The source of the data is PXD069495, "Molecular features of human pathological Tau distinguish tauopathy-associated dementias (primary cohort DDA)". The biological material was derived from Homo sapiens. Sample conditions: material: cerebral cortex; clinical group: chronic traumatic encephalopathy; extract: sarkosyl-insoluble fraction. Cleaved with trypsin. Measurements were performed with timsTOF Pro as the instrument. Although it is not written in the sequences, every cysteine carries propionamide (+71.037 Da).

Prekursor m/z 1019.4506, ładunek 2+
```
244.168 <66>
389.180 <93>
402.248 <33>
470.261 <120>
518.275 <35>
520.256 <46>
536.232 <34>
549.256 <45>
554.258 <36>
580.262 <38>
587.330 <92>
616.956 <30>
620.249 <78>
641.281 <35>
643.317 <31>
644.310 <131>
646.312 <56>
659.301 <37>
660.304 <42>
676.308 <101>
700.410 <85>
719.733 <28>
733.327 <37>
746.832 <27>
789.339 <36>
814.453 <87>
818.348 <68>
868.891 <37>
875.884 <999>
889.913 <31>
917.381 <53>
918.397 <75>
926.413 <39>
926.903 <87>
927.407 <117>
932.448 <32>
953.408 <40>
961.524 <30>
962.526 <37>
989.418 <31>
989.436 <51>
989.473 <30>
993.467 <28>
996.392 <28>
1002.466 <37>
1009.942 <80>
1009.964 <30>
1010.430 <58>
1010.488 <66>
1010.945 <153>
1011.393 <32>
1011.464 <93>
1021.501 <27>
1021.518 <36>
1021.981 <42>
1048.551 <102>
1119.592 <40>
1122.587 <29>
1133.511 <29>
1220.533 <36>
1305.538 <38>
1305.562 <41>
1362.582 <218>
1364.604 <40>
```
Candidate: WTPYQGCEALCCPEPK
Assignment confidence: 99%
Mods: only the fixed ones | Precursor error: +3.5 ppm | Explained intensity: 50% | Bonds covered: 9 of 15 | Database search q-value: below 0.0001 | Protein: C4b-binding protein alpha chain (C4BPA, P04003) | Protein's organism: Homo sapiens | Order taken from the database: P3-Q5, C7-E8, A9-L10, P13-E14, P15-K16
Fragment ions: {"244.168": "y2 +PK", "470.261": "y4 +PE", "644.310": "y5 +C", "818.348": "y6 +C", "1002.466": "y8 +AL", "1305.562": "y10 +CE", "1362.582": "y11 +G", "875.884": "y14^2 +PYQ", "926.413": "y15^2 +T", "676.308": "b5", "733.327": "b6 +G", "1220.533": "b10", "1010.430": "precursor-H2O^2", "1010.945": "precursor-NH3^2", "389.180": "int PYQ", "620.249": "int PYQGC"}